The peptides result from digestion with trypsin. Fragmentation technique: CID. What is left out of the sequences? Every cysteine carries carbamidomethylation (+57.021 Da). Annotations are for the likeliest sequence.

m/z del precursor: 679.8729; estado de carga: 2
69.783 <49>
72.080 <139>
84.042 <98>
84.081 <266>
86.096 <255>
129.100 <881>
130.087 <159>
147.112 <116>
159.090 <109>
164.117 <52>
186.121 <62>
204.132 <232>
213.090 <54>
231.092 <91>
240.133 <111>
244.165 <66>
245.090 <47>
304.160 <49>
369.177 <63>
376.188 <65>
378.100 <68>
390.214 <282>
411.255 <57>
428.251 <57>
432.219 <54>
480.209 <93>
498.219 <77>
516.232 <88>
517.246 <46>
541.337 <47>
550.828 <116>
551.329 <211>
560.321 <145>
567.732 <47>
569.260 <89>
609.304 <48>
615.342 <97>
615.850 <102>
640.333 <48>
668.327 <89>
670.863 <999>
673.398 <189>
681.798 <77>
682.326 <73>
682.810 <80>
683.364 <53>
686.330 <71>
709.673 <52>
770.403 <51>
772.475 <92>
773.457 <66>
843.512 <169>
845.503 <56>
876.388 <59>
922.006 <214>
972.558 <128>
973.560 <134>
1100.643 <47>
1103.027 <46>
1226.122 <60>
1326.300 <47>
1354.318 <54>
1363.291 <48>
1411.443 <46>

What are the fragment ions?
mz,ion
72.080,Imm-V
84.081,Imm-K-NH3
86.096,Imm-L/I
130.087,y1-NH3
147.112,y1
159.090,Imm-W
204.132,y2
369.177,b3-H2O
390.214,y3
428.251,int KEAV
498.219,b4-H2O
516.232,b4
550.828,y10²⁺
560.321,y5
569.260,b5-H2O
615.342,y11²⁺
668.327,b6-H2O
670.863,p-H2O²⁺
673.398,y6
686.330,b6
772.475,y7
843.512,y8
972.558,y9
973.560,y9+i
1100.643,y10

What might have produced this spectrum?
EEKEAVLGLWGK
Match confidence: 99%
Competing matches: none found

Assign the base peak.
The ion p-H2O²⁺ accounts for m/z 670.863: the whole peptide after loss of water.

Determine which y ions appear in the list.
y1, y2, y3, y5, y6, y7, y8, y9, y10 and y11.

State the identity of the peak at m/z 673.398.
What appears at m/z 673.398 is y6, namely the last 6 residues (LGLWGK), charge 1+.